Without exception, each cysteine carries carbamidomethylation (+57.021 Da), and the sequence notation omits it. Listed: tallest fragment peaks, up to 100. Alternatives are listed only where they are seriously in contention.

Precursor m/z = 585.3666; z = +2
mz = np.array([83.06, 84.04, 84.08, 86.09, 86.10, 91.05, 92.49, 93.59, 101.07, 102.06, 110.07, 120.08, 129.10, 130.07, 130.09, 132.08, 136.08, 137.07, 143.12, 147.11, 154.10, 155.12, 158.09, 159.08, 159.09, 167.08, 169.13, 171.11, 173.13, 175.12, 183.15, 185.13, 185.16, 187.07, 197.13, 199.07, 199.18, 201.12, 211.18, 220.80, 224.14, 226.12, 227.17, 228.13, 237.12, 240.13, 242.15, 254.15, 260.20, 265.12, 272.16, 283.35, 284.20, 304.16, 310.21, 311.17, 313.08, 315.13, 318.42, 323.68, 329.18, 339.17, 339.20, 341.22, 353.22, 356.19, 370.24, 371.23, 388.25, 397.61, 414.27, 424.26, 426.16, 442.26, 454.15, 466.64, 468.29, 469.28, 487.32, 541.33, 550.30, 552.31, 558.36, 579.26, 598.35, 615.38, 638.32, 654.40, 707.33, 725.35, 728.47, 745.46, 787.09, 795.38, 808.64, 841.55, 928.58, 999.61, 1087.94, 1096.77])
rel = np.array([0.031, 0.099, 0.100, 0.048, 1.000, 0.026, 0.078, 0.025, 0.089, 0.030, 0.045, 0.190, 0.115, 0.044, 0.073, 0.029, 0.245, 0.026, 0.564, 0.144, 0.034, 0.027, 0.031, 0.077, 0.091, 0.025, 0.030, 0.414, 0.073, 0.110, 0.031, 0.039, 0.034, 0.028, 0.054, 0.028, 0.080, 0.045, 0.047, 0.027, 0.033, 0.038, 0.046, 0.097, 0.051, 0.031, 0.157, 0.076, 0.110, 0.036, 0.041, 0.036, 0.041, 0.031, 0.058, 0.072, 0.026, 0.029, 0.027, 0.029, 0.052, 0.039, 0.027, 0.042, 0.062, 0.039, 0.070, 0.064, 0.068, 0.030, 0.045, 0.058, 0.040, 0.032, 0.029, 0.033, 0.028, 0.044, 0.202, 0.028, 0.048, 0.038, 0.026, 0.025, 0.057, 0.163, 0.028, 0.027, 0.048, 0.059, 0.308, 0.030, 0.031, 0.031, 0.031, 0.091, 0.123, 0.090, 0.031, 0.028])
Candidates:
- GLASLLQVQLK, 99%
PTMs: none; Formula: C53H96N14O15; Protein match: Vitellogenin domain-containing protein (mttp, A0A8C4DHA7); Residues: 135-145; Species: Dicentrarchus labrax; Measured neutral mass: 1168.719 Da
Explained peaks:
  147.11 y1
  260.20 y2
  388.25 y3
  487.32 y4
  615.38 y5
  728.47 y6
  841.55 y7
  928.58 y8
  999.61 y9
  171.11 b2
  242.15 b3
  329.18 b4
  442.26 b5
  129.10 y1-H2O
  130.09 y1-NH3
  370.24 y3-H2O
  371.23 y3-NH3
  598.35 y5-NH3
  224.14 b3-H2O
  311.17 b4-H2O
  424.26 b5-H2O
  143.12 a2
  414.27 a5
  159.08 int AS
  173.13 int SL-CO
  185.13 int LA
  199.18 int LL-CO
  201.12 int SL
  227.17 int LL
  228.13 int QV
  254.15 int LAS-H2O
  272.16 int LAS
  341.22 int LQV
  356.19 int QVQ
  469.28 int LQVQ
  84.04 imm. Q-NH3
  84.08 imm. K-NH3
  86.10 imm. L/I
  101.07 imm. Q

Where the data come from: The sample originates from Dicentrarchus labrax. The digest was prepared with trypsin. Instrument used: Q Exactive.